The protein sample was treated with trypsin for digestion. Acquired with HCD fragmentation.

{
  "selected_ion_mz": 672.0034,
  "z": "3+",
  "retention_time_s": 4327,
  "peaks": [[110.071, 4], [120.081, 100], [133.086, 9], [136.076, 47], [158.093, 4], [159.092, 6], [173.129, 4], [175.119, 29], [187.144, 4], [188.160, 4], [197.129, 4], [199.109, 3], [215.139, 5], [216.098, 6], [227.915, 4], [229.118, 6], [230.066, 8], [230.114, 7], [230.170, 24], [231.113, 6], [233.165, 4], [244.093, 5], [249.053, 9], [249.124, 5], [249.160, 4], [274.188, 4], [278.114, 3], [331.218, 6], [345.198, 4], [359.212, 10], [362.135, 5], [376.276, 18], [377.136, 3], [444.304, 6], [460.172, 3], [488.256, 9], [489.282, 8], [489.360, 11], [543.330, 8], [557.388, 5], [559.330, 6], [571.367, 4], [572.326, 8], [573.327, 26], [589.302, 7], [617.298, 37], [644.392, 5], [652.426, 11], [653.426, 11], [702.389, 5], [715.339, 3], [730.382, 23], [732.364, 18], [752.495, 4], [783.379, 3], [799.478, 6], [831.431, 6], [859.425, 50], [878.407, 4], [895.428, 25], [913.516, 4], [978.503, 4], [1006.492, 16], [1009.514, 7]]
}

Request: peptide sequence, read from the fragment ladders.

From precursor m/z 672.0034 and charge 3+, the neutral mass comes to 2012.988 Da.

The y series is read from the C-terminus and starts from water plus a proton (19.018):
y1 175.119: +156.101 = R
y2 274.188: +99.069 = V
y4 489.282: +215.094 = tentatively N + T, or Q + S, order unknown
y6 732.364: +243.082 = tentatively D + Q, or E + N, or G + W, order unknown
y7 895.428: +163.064 = Y
Delta (MH+ - last y): 1118.57 = a gap of unknown composition

Here is the b series, read from the N-terminus and starting from a proton (1.007):
b1 359.212: +358.205 = E with the terminal +229.16
b2 488.256: +129.044 = E
b3 617.298: +129.042 = E
b4 730.382: +113.084 = L/I
b5 859.425: +129.043 = E
b6 1006.492: +147.067 = F

Between the cleavages of b 1006.492 and y 895.428, by the precursor mass: 113.08 = L/I

So far the sequence reads [TMT6plex]-EEELEFLY<243.082><215.094>VR, with masses in place of the unread parts. Any L could be I.

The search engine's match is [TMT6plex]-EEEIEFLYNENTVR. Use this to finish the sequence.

NE weighs 243.086, for the gap of 243.082.
NT weighs 215.091, for the gap of 215.094.
The whole peptide comes to 2012.989 Da, against 2012.988 measured.

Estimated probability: 99%
Interpreted peaks:
ion	m/z
Imm-F	120.081
Imm-Y	136.076
y1-NH3	158.093
y1	175.119
int NT	216.098
intact tag	230.170
int NE	244.093
y2	274.188
int YN	278.114
a1	331.218
b1	359.212
b2	488.256
y4	489.282
a3	589.302
b3	617.298
a4	702.389
y6-NH3	715.339
b4	730.382
y6	732.364
a5	831.431
b5	859.425
y7-NH3	878.407
y7	895.428
a6	978.503
b6	1006.492